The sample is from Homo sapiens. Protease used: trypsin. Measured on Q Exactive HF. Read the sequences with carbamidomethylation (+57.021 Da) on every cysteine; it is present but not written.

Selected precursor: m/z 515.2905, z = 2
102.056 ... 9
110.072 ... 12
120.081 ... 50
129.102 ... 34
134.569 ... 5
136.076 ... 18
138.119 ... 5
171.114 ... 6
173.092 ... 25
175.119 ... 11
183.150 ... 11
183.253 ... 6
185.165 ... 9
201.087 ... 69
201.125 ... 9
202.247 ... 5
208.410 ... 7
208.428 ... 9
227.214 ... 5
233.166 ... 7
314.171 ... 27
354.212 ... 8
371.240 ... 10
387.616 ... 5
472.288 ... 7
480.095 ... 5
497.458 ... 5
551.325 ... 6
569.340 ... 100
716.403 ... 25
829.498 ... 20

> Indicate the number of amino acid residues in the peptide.
Peptide length = 9 residues.

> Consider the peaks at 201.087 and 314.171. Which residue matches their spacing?
Difference 113.084, in line with leucine or isoleucine (L/I) (residue mass 113.084).

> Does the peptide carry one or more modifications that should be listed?
No, none to report.

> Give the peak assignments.
y1 at 175.119 | y3 at 371.240 | y4 at 472.288 | y5 at 569.340 | y6 at 716.403 | y7 at 829.498 | b2 at 201.087 | b3 at 314.171 | y3-NH3 at 354.212 | y5-H2O at 551.325 | a2 at 173.092 | immonium E at 102.056 | immonium F at 120.081

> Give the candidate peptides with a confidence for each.
AELFPTPVR
Confidence in the match: firm